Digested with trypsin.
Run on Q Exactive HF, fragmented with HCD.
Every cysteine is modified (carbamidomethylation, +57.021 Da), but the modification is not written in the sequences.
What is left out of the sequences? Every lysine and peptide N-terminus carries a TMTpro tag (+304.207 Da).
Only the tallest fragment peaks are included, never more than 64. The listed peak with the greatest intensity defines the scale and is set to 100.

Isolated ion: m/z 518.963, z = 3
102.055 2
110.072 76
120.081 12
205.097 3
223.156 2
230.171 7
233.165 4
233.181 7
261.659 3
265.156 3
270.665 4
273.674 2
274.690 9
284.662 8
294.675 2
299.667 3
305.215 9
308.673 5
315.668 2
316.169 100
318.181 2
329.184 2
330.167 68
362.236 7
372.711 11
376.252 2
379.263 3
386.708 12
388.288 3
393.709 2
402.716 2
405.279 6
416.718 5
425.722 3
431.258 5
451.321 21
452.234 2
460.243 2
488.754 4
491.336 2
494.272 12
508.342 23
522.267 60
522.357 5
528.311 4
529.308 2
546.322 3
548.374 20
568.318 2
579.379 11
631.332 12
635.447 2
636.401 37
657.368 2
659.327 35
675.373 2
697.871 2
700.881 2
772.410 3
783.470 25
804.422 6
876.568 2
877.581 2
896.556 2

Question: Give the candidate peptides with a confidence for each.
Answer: GCHLFGAGK
Estimated probability: 99%

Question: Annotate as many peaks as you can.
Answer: 110.072 -> Imm-H; 120.081 -> Imm-F; 205.097 -> int. FG; 305.215 -> whole tag; 318.181 -> int. LFG; 330.167 -> b(3)^2; 362.236 -> b(1); 386.708 -> b(4)^2; 451.321 -> y(1); 460.243 -> b(5)^2; 488.754 -> b(6)^2; 494.272 -> a(2); 508.342 -> y(2); 522.267 -> b(2); 579.379 -> y(3); 631.332 -> a(3); 636.401 -> y(4); 659.327 -> b(3); 772.410 -> b(4); 783.470 -> y(5); 896.556 -> y(6)

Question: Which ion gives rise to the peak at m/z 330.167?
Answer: m/z 330.167 is due to b(3)^2, that is, the first 3 residues (GCH), charge 2+.